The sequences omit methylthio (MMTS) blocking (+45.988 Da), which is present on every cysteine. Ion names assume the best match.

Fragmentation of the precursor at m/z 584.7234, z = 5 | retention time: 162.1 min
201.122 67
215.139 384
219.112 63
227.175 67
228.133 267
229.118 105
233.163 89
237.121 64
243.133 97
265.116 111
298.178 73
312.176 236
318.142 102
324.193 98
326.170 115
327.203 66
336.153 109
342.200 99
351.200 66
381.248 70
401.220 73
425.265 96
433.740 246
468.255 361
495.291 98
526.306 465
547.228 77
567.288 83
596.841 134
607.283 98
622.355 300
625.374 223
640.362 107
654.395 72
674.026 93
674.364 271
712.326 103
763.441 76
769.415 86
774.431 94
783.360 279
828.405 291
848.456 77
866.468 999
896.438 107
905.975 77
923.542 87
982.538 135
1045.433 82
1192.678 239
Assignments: 312.176 = y2; 425.265 = y3; 526.306 = y4; 625.374 = y5; 982.538 = y7; 1192.678 = y9; 596.841 = y9(2+); 674.026 = y16(3+); 243.133 = b2; 342.200 = b3; 640.362 = b6; 324.193 = b3-H2O; 622.355 = b6-H2O; 769.415 = b7-H2O; 215.139 = a2; 326.170 = int(PID); 327.203 = int(VLN); 547.228 = int(DFHF)
Top hit: EIVLNAFLPIDFHFAPLDK[+114.0429]VTLHR
Conf.: 40%
Runners-up: other, probability 60%

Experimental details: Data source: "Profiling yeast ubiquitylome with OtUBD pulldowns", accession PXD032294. Species: Saccharomyces cerevisiae. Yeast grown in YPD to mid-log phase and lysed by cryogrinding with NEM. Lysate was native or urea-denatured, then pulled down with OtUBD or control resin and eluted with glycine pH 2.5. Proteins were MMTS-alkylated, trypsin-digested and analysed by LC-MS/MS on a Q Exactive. Recorded for this sample: material: whole cell lysate, affinity pulldown eluate; medium: YPD; time: mid-exponential phase. The protease used was trypsin. MS used: Q Exactive.